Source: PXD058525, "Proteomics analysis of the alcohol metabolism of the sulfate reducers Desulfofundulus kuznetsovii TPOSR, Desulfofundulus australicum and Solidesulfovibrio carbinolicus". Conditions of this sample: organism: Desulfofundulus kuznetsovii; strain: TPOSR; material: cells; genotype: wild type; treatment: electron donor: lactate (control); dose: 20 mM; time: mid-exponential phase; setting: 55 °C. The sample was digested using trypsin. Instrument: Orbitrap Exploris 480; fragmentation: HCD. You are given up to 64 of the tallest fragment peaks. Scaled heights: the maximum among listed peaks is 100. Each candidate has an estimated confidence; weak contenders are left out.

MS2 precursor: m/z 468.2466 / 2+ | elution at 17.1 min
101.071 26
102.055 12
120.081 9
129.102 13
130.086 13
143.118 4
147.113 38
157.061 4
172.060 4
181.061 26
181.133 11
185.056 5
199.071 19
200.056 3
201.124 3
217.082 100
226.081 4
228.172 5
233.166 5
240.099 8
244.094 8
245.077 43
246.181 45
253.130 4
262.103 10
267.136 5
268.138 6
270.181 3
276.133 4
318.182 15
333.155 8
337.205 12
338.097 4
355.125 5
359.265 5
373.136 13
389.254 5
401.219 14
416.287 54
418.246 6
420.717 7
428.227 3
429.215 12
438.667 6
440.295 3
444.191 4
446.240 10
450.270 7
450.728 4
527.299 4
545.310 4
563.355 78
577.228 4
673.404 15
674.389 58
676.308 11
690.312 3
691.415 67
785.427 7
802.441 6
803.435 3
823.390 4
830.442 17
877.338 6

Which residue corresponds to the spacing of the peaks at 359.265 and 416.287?
The difference is 57.022, which corresponds to glycine (G), residue mass 57.021.

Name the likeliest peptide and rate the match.
  DEQFGIVK (0.99)

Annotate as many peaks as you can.
imm. Q (101.071), imm. E (102.055), imm. F (120.081), y(1)-H2O (129.102), y(1)-NH3 (130.086), y(1) (147.113), a(2) (217.082), y(2)-H2O (228.172), b(2) (245.077), y(2) (246.181), int(GIV) (270.181), int(QF) (276.133), int(FGI) (318.182), int(QFG) (333.155), b(3)-H2O (355.125), y(3) (359.265), b(3) (373.136), y(4) (416.287), int(QFGI) (446.240), y(5) (563.355), b(5) (577.228), y(6)-NH3 (674.389), b(6) (690.312), y(6) (691.415), y(7)-H2O (802.441), y(7)-NH3 (803.435)

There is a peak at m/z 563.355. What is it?
The ion observed at m/z 563.355 is y(5). It represents the last 5 residues (FGIVK), charge 1+.

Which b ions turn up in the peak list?
b2, b3, b5 and b6.

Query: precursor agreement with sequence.
Calculated m/z: 468.2453; error: +2.8 ppm.